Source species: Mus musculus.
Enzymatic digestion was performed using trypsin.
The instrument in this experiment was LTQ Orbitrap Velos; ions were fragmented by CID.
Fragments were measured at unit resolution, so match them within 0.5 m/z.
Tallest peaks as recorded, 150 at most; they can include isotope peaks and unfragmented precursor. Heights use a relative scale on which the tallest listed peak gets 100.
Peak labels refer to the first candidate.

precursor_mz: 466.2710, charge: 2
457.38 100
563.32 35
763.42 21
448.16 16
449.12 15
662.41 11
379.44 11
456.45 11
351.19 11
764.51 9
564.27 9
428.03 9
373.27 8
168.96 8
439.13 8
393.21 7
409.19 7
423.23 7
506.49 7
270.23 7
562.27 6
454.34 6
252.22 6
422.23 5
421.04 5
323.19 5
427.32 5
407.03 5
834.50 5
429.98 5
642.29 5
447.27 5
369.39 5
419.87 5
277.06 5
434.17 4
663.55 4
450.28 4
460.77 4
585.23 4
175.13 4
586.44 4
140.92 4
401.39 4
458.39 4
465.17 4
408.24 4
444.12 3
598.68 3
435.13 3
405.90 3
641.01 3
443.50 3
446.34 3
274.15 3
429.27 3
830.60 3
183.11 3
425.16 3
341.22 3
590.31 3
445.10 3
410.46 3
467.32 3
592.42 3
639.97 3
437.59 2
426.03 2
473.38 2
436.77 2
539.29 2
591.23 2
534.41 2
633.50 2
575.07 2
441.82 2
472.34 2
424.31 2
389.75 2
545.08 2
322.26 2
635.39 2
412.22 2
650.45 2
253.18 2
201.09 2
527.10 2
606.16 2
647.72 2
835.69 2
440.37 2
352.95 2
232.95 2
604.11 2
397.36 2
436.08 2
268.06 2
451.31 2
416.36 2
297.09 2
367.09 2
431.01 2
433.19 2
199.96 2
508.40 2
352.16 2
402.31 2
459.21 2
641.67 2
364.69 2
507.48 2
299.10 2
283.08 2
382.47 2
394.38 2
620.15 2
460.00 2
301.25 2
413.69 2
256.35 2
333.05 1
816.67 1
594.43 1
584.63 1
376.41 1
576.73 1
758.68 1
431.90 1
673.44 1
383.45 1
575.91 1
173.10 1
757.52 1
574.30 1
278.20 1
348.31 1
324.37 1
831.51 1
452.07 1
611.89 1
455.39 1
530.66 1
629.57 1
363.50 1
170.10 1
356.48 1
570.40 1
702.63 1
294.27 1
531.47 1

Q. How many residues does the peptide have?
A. Number of residues: 9.

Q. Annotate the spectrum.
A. [(175.13, "y1"), (322.26, "y2"), (393.21, "y3"), (563.32, "y5"), (662.41, "y6"), (763.42, "y7"), (834.50, "y8"), (270.23, "b3"), (539.29, "b6"), (373.27, "y7-H2O²⁺"), (252.22, "b3-H2O"), (351.19, "b4-H2O"), (592.42, "b7-H2O"), (457.38, "prec-H2O²⁺"), (352.16, "b4-H2O iso1"), (394.38, "y3 iso1"), (564.27, "y5 iso1"), (663.55, "y6 iso1"), (764.51, "y7 iso1"), (835.69, "y8 iso1")]

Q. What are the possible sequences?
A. {"PATVGLAFR": "near certain"}

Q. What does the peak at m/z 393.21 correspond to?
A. m/z 393.21: y3, the last 3 residues (AFR), charge 1+.

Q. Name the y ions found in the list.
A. y1, y2, y3, y5, y6, y7 and y8.